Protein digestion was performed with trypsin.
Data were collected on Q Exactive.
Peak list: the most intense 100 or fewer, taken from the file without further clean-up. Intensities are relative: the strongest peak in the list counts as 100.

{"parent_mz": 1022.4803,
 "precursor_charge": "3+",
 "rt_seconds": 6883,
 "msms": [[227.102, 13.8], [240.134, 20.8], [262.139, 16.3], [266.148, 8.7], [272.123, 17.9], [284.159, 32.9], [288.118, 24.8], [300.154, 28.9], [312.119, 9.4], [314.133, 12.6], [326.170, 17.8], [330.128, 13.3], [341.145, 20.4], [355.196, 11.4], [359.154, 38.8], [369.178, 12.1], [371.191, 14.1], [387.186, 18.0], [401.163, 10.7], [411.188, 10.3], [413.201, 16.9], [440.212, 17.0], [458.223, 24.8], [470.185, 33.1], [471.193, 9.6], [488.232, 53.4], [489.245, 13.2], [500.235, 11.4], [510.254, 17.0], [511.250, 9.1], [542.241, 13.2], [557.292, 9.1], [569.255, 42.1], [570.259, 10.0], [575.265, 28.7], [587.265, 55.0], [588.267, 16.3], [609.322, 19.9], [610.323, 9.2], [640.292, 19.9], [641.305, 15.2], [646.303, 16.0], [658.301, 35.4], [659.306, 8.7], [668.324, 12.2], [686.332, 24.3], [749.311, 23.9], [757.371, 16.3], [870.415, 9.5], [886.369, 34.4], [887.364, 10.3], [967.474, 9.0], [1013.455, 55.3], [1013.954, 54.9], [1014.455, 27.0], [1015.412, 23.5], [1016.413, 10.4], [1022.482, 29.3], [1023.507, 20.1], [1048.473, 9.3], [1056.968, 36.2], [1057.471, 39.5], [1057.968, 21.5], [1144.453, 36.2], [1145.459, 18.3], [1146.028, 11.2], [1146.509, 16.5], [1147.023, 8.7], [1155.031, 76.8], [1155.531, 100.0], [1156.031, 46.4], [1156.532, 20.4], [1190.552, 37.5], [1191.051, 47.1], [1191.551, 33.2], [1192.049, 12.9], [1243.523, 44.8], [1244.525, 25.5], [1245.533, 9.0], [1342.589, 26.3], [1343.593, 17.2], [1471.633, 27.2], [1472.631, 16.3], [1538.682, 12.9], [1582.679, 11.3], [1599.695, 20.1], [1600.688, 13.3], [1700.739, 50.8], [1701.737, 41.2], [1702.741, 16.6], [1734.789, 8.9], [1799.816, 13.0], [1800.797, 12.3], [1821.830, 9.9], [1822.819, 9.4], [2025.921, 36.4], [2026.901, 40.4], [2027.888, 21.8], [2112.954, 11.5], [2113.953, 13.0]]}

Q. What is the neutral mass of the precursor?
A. Evaluating 3 × (m/z − 1.00728) gives 3064.419 Da.

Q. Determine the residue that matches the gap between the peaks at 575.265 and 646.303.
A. The match is alanine (A): gap 71.038, residue mass 71.037.

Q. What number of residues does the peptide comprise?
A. Number of residues: 29.

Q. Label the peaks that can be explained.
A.
262.139  y2
488.232  y4
575.265  y5
646.303  y6
749.311  y7
886.369  y8
1015.412  y9
1144.453  y10
1243.523  y11
1342.589  y12
1471.633  y13
1599.695  y14
1700.739  y15
1799.816  y16
1013.455  y18++
1056.968  y19++
1155.031  y21++
1190.552  y22++
387.186  b4
458.223  b5
587.265  b6
686.332  b7
757.371  b8
1146.028  y21-H2O++
1146.509  y21-NH3++
240.134  b3-H2O
369.178  b4-H2O
440.212  b5-H2O
569.255  b6-H2O
668.324  b7-H2O
1022.482  prec+++
227.102  PE internal
266.148  PVS-H2O internal
272.123  AEA internal
284.159  PVS internal
288.118  SAE internal
300.154  AEV internal
312.119  EAE-H2O internal
314.133  SPE internal
326.170  PEV internal
330.128  EAE internal
341.145  TQE-H2O internal
355.196  APVS internal
359.154  TQE internal
371.191  AEVA internal
401.163  AEAE internal
413.201  VSPE internal
510.254  PVSPE internal
609.322  PVSPEV internal
570.259  b6-H2O 13C
588.267  b6 13C
610.323  PVSPEV internal 13C
1013.954  y18++ 13C
1014.455  y18++ 13C2
1016.413  y9 13C
1057.471  y19++ 13C
1057.968  y19++ 13C2
1145.459  y10 13C
1155.531  y21++ 13C
1156.031  y21++ 13C2
1156.532  y21++ 13C3
1191.051  y22++ 13C
1191.551  y22++ 13C2
1192.049  y22++ 13C3
1244.525  y11 13C
1245.533  y11 13C2
1343.593  y12 13C
1472.631  y13 13C
1600.688  y14 13C
1701.737  y15 13C
1702.741  y15 13C2

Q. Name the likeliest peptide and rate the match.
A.
* VSAEAEVAPVSPEVTQEVVEEHCASPEDK (firm)

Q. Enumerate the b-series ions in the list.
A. b4, b5, b6, b7 and b8.

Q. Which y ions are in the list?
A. y2, y4, y5, y6, y7, y8, y9, y10, y11, y12, y13, y14, y15, y16, y18, y19, y21 and y22.

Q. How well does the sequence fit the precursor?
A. Theory gives m/z 1022.4800; the error is then +0.3 ppm.

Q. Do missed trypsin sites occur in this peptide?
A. It has none.